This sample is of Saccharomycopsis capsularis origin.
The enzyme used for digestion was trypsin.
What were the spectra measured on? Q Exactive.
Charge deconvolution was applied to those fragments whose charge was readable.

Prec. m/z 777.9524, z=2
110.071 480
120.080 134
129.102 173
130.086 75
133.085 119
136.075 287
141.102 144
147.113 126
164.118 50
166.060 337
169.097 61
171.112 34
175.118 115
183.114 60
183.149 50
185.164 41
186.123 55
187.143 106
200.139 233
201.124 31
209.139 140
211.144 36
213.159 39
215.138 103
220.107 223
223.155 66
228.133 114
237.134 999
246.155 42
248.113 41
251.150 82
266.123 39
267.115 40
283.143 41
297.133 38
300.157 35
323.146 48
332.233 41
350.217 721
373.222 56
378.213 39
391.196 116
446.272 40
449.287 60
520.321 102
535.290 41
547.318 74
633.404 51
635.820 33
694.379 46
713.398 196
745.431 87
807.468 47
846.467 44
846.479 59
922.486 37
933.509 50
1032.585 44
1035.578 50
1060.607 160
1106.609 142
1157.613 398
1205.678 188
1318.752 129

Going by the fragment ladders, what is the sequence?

A neutral mass of 1553.890 Da follows from the precursor at m/z 777.9524 with charge 2+.

y ions, from the C-terminus, starting at water plus a proton (19.018):
y1 147.113: +128.095 = K
y2 332.233: +185.120 = K(+57.02)
y3 446.272: +114.039 = N
y4 547.318: +101.046 = T
y5 694.379: +147.061 = F
y6 807.468: +113.089 = L/I
y7 922.486: +115.018 = D
y8 1035.578: +113.092 = L/I
y9 1106.609: +71.031 = A
y10 1205.678: +99.069 = V
y11 1318.752: +113.074 = L/I
Last y ion to whole peptide (MH+): 236.15 = possibly H + V (order not shown)

Take a proton (1.007) as the start and read the b series from the N-terminus:
b2 237.134: +236.127 = possibly H + V (order not shown)
b3 350.217: +113.083 = L/I
b4 449.287: +99.070 = V
b5 520.321: +71.034 = A
b6 633.404: +113.083 = L/I

Reading, N- to C-terminus: <236.127>LVALDLFTNK[Carbamidomethyl]K (unresolved stretches are given as masses). L = Leu or Ile.

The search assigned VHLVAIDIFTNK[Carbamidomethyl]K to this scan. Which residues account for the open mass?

VH weighs 236.127, for the gap of 236.127.
Total: 1553.893 Da calculated, 1553.890 Da from the precursor.

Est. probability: 0.90
Peak identities:
237.134  b2
350.217  b3
110.071  Imm-H
1205.678  y10
129.102  y1-H2O
1106.609  y9
209.139  a2
120.080  Imm-F
1318.752  y11
147.113  y1
520.321  b5
251.150  internal-HL
130.086  y1-NH3
547.318  y4
223.155  internal-HL-CO
449.287  b4
633.404  b6
1035.578  y8
807.468  y6
694.379  y5
185.164  internal-LV-CO
332.233  y2
446.272  y3
213.159  internal-LV
922.486  y7
171.112  internal-VA